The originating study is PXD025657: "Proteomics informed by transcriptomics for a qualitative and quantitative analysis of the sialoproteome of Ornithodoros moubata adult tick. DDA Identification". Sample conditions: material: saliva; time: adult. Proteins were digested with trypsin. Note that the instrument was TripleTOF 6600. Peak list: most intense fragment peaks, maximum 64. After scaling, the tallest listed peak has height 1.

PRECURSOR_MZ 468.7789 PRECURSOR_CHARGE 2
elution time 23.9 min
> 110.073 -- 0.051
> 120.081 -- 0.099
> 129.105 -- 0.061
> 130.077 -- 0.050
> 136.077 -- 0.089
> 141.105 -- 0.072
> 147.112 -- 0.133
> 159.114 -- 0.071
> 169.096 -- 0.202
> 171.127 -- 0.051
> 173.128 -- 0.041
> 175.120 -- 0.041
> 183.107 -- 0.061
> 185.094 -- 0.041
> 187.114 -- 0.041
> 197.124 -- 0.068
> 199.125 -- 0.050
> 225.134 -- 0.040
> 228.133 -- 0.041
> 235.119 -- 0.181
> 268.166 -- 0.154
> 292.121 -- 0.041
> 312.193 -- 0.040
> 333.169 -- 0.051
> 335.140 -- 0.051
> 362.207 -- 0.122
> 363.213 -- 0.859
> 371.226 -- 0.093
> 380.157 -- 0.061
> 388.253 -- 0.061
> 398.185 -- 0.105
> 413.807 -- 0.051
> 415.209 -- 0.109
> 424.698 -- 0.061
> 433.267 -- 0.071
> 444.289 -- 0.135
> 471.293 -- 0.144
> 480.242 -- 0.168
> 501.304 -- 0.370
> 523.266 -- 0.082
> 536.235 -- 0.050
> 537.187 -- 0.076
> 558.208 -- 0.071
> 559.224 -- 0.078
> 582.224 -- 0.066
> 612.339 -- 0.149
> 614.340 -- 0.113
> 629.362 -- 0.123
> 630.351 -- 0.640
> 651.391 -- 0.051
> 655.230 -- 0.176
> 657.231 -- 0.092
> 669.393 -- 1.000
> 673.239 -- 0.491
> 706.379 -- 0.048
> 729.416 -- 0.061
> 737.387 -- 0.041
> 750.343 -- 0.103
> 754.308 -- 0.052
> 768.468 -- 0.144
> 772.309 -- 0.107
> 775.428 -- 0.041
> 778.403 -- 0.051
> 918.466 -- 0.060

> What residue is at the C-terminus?
Lysine, K.

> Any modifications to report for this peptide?
None to report.

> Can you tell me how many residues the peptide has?
Number of residues: 9.

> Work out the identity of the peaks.
y1 +K	147.112
y4 +PQV	471.293
y6 +PT	669.393
y7 +V	768.468
y8²⁺ +P	433.267
b2 +AP	169.096
b3 +V	268.166
y6-H2O	651.391

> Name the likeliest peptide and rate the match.
APVPTPQVK - 95%

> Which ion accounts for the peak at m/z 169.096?
The m/z 169.096 peak is b2, meaning the first 2 residues (AP), charge 1+.

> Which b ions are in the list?
b2 and b3.